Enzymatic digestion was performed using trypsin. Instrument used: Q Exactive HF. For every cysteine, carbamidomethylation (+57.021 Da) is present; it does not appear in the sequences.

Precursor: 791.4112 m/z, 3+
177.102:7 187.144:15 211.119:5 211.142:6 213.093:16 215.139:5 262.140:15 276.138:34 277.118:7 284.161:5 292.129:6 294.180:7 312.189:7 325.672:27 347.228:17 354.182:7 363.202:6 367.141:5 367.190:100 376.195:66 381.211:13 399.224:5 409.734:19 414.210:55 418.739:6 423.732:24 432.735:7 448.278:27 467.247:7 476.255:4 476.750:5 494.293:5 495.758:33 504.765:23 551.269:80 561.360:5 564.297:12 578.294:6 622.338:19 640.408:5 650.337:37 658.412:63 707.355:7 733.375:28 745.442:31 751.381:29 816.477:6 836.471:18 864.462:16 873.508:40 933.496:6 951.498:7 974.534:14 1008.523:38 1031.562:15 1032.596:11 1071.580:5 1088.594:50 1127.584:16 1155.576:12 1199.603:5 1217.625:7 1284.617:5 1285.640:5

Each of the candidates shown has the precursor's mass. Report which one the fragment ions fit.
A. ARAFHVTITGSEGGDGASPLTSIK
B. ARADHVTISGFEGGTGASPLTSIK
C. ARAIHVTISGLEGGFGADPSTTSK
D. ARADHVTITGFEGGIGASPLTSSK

Final answer: B, ARADHVTISGFEGGTGASPLTSIK. The matched b and y ions number 7 for A, 27 for B, 1 for C and 9 for D.

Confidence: very high, 99%
Peak labels: {"y3": 347.23, "y4": 448.28, "y5": 561.36, "y6": 658.41, "y7": 745.44, "y8": 816.48, "y9": 873.51, "y10": 974.53, "y11": 1031.56, "y12": 1088.59, "y13": 1217.63, "b4": 414.21, "b5": 551.27, "b5++": 276.14, "b6": 650.34, "b6++": 325.67, "b7": 751.38, "b7++": 376.20, "b8": 864.46, "b8++": 432.74, "b9": 951.50, "b9++": 476.26, "b10": 1008.52, "b10++": 504.77, "b11": 1155.58, "b11++": 578.29, "b12": 1284.62, "y6-H2O": 640.41, "y12-NH3": 1071.58, "y13-H2O": 1199.60, "b2-NH3": 211.12, "b7-H2O": 733.38, "b7-H2O++": 367.19, "b8-H2O++": 423.73, "b9-H2O": 933.50, "b9-H2O++": 467.25, "b10-H2O++": 495.76, "a6": 622.34, "a8": 836.47, "internal TI-CO": 187.14, "internal PL": 211.14, "internal TI": 215.14, "internal FE": 277.12, "internal SGF": 292.13, "internal PLT-H2O": 294.18, "internal PLT": 312.19, "internal SPLT": 399.22}